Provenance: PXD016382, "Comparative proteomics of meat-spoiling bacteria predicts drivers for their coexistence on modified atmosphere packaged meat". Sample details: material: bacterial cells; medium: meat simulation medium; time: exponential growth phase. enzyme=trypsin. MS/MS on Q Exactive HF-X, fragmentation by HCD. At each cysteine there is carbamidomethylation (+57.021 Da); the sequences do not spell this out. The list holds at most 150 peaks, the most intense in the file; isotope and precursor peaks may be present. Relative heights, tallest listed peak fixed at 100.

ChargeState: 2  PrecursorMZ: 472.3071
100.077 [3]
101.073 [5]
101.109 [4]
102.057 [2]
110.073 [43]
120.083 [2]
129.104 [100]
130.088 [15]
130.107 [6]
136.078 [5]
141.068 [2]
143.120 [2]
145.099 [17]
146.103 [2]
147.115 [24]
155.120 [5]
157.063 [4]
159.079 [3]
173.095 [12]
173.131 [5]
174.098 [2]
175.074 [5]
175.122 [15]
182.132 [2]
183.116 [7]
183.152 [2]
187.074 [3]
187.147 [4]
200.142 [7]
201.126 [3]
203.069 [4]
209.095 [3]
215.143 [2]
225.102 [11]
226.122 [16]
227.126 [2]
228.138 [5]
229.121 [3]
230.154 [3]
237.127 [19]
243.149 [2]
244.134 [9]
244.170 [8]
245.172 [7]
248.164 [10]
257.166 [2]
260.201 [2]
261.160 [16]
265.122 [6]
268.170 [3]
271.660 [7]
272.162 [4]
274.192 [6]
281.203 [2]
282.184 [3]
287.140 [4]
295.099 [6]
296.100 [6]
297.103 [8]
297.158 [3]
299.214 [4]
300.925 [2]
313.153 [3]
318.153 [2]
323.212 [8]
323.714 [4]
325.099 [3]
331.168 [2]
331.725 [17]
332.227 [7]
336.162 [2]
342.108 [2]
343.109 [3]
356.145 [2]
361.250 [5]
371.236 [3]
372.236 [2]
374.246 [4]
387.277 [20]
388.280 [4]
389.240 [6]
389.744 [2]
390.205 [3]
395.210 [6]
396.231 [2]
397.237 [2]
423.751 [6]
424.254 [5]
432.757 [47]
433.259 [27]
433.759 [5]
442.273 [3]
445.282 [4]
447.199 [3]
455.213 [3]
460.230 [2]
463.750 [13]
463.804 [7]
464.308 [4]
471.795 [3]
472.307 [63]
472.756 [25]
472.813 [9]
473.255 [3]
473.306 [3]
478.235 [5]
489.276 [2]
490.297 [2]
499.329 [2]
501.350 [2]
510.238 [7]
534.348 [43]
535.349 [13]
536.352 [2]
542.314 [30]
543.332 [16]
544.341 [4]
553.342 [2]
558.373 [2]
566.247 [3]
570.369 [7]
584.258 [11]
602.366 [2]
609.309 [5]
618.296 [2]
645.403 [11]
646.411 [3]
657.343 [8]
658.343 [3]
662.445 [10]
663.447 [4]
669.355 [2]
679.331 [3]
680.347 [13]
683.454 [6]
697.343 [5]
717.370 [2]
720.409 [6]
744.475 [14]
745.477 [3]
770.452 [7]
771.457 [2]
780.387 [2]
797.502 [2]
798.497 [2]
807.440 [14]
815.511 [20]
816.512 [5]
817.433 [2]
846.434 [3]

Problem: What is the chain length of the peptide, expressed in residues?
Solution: A total of 9 residues.

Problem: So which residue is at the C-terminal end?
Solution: Lysine, written K.

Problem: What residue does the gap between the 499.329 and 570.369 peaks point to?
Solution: Delta = 71.040; match: alanine (A) (residue mass 71.037).

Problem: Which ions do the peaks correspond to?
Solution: 147.115 y1, 261.160 y2, 374.246 y3, 445.282 y4, 558.373 y5, 645.403 y6, 744.475 y7, 815.511 y8, 200.142 b2, 299.214 b3, 499.329 b5, 570.369 b6, 683.454 b7, 797.502 b8, 129.104 y1-H2O, 130.088 y1-NH3, 243.149 y2-H2O, 244.134 y2-NH3, 182.132 b2-H2O, 183.116 b2-NH3, 281.203 b3-H2O, 282.184 b3-NH3, 553.342 b6-NH3, 101.109 a1, 472.307 p^2, 130.107 y1-H2O M+1, 646.411 y6 M+1, 745.477 y7 M+1, 816.512 y8 M+1

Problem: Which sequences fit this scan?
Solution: KAVSLAINK
Posterior probability: 0.99
Further peaks fit a co-eluting peptide: HSMVELTK, 2+, precursor 472.75. Ions: 225.102 b2, 248.164 y2, 356.145 b3, 361.250 y3, 455.213 b4, 490.297 y4, 584.258 b5, 697.343 b6, 720.409 y6, 807.440 y7